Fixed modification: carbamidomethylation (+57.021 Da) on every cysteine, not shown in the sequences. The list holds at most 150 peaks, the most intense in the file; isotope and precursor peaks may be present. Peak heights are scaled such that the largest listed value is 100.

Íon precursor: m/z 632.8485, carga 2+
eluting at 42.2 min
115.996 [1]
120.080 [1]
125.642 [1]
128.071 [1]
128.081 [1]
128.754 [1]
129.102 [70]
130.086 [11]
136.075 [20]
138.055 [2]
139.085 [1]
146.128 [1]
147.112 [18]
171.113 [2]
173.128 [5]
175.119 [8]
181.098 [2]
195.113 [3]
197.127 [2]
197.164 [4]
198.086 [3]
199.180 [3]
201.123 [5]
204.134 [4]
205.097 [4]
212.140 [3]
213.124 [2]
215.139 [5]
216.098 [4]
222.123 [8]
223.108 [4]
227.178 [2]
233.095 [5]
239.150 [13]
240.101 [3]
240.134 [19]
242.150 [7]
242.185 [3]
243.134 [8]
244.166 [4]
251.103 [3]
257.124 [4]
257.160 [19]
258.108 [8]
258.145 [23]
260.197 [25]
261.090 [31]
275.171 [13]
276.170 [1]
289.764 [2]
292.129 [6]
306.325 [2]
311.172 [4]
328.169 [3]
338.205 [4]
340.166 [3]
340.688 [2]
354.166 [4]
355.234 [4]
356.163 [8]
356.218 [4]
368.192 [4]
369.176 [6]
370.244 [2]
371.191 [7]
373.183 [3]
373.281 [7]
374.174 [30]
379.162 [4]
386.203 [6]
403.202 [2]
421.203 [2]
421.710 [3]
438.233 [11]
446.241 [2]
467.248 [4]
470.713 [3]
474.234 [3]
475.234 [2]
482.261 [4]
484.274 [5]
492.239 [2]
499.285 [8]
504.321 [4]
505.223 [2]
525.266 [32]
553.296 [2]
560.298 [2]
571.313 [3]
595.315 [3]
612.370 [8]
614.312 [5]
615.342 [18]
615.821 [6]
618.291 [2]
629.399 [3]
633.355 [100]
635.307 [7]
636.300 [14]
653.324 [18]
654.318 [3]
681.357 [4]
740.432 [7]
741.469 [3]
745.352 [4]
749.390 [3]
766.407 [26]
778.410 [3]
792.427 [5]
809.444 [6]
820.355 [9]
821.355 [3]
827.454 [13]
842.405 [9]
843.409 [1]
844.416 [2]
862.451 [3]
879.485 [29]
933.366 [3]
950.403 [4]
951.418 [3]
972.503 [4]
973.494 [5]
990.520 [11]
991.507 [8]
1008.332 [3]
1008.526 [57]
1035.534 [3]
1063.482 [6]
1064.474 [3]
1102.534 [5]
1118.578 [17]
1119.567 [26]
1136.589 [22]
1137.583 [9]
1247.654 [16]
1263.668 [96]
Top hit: KQELLQSYQK (very high, 99%)
Precursor mass error: +0.1 ppm; Intensity explained: 52%; Bond coverage: 9 of 9; Residues the ladder does not order: none
Ion assignments:
* 129.10 = y1-H2O
* 130.09 = y1-NH3
* 136.08 = immonium Y
* 147.11 = y1
* 198.09 = internal-QS-H2O
* 215.14 = internal-EL-CO
* 216.10 = internal-QS
* 223.11 = internal-SY-CO
* 239.15 = b2-H2O
* 240.13 = b2-NH3
* 242.15 = internal-LQ
* 243.13 = internal-EL
* 251.10 = internal-SY
* 257.16 = b2
* 258.11 = internal-QE
* 258.15 = y2-NH3
* 275.17 = y2
* 292.13 = internal-YQ
* 338.21 = internal-ELL-H2O
* 355.23 = internal-LLQ
* 356.22 = internal-ELL
* 368.19 = b3-H2O
* 369.18 = b3-NH3
* 371.19 = internal-QEL
* 379.16 = internal-QSY
* 386.20 = b3
* 421.20 = y3-NH3
* 438.23 = y3
* 482.26 = b4-NH3
* 484.27 = internal-QELL
* 499.29 = b4
* 525.27 = y4
* 612.37 = b5
* 635.31 = y5-H2O
* 636.30 = y5-NH3
* 653.32 = y5
* 740.43 = b6
* 766.41 = y6
* 809.44 = b7-H2O
* 827.45 = b7
* 879.49 = y7
* 972.50 = b8-H2O
* 973.49 = b8-NH3
* 990.52 = b8
* 991.51 = y8-NH3
* 1008.53 = y8
* 1118.58 = b9
* 1119.57 = y9-NH3
* 1136.59 = y9

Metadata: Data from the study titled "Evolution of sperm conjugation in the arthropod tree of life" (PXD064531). The sample: organism: Lepyronia quadrangularis; material: spermatostyles (pooled from several males); extract: SDS-PAGE gel slice, in-gel tryptic digest; fraction: gel slice 3. Proteins were proteolysed with trypsin. The instrument in this experiment was Orbitrap Fusion Lumos.